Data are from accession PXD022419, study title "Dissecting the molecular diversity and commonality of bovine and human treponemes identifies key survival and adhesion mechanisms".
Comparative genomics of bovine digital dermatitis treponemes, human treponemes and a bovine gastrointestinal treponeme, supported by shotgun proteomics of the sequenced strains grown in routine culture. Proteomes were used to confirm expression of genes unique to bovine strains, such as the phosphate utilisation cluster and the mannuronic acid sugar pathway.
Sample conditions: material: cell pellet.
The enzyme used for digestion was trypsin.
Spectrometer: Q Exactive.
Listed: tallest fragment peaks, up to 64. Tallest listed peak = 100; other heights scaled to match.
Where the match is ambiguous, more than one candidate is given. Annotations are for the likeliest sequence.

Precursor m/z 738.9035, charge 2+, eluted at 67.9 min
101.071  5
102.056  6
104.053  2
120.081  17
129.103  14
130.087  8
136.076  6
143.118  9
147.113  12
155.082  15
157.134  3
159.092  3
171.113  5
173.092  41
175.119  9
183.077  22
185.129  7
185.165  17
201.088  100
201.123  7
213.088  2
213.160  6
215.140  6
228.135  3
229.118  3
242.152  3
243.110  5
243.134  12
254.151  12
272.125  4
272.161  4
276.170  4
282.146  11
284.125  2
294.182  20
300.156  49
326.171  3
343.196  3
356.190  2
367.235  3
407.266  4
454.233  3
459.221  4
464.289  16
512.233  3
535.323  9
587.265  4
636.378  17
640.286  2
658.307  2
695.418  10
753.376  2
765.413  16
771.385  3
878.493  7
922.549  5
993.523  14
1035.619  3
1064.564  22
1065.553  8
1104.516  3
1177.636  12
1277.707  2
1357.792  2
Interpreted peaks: 147.113 = y1, 294.182 = y2, 407.266 = y3, 464.289 = y4, 535.323 = y5, 636.378 = y6, 765.413 = y7, 878.493 = y8, 993.523 = y9, 1064.564 = y10, 1177.636 = y11, 201.088 = b2, 300.156 = b3, 129.103 = y1-H2O, 130.087 = y1-NH3, 276.170 = y2-H2O, 183.077 = b2-H2O, 282.146 = b3-H2O, 102.056 = a1, 173.092 = a2, 272.161 = a3, 143.118 = int AV-CO, 157.134 = int IA-CO, 171.113 = int AV, 185.129 = int IA, 185.165 = int VI-CO, 201.123 = int DL-CO, 213.160 = int VI, 215.140 = int LE-CO, 229.118 = int DL, 242.152 = int AGL, 243.134 = int LE, 343.196 = int TAGL, 120.081 = F immonium
First choice: EAVIADLETAGLFK (very high)
Error: +3.6 ppm | Bonds covered: 12 of 13 | Source protein: Valine--tRNA ligase (valS, A0AA87NSA3) | Position in protein: 334-347